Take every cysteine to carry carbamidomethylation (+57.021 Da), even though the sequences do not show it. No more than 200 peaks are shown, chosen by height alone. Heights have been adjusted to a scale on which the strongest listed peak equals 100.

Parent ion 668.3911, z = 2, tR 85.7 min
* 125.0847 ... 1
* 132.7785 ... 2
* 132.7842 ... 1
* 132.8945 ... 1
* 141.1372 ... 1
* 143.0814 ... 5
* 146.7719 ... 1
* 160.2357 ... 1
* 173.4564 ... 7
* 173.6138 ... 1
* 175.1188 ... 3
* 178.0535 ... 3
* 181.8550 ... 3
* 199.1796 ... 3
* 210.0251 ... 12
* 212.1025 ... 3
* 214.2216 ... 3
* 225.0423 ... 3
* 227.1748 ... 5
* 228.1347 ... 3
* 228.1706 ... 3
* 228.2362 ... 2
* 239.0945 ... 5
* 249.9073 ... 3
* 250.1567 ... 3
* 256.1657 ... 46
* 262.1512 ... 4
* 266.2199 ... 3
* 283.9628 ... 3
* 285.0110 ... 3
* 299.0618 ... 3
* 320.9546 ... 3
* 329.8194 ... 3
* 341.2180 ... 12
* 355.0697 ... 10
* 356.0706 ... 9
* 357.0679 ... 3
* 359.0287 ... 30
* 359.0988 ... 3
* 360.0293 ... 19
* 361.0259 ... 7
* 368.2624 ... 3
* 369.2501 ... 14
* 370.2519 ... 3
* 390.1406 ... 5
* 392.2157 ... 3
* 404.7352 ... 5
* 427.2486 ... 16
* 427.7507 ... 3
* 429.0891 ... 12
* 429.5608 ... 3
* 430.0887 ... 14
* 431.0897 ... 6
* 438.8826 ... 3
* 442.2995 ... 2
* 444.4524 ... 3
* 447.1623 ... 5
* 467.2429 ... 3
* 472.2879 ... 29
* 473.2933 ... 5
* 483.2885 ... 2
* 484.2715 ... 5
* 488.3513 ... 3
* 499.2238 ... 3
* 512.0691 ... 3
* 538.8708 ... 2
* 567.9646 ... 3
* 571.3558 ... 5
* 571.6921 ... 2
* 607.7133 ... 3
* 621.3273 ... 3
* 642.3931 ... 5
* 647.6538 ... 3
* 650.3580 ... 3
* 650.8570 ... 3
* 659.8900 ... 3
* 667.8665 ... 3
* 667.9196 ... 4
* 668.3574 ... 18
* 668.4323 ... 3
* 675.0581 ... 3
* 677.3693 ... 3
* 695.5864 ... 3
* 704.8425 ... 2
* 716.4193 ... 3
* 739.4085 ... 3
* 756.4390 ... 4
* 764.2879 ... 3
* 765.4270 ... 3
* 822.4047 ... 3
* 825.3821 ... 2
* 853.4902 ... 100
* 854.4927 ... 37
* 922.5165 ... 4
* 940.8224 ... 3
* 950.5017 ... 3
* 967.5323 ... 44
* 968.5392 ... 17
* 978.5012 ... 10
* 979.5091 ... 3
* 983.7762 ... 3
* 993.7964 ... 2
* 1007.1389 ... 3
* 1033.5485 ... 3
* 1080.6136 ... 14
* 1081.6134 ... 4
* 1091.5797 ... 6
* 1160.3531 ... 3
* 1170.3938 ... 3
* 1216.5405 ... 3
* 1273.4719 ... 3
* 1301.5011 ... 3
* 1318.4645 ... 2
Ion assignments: 175.12: y1, 262.15: y2, 472.29: y4, 571.36: y5, 642.39: y6, 756.44: y7, 853.49: y8, 427.25: y8(2+), 967.53: y9, 484.27: y9(2+), 1080.61: y10, 143.08: b1, 256.17: b2, 369.25: b3, 483.29: b4, 765.43: b7, 739.41: y7-NH3, 950.50: y9-NH3, 228.17: a2, 199.18: int. IL-CO, 212.10: int. NP, 227.17: int. IL, 228.13: int. LN, 341.22: int. ILN, 370.25: b3 13C, 427.75: y8(2+) 13C, 473.29: y4 13C, 854.49: y8 13C, 968.54: y9 13C, 1081.61: y10 13C
Peptide: [Carbamyl]-VILNPNAVPISR
Estimated confidence: 85%
Close rivals: another sequence or form (confidence 15%)
Mods: carbamylation on the N-terminus | Molecular formula: C59H102N18O17 | Precursor mass error: +0.5 ppm | Share of listed intensity explained: 53% | Protein: Polyribonucleotide nucleotidyltransferase (pnp, Q3ZXV6) | Position in protein: 689-700 | Protein's organism: Dehalococcoides mccartyi | Order not shown by the fragments: P9-I10

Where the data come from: Taxonomy: Dehalococcoides mccartyi CBDB1. Sample details: strain: CBDB1; material: cells; medium: carbonate-buffered synthetic medium with acetate, hydrogen and 1,2,3-trichlorobenzene. The proteins underwent trypsin digestion.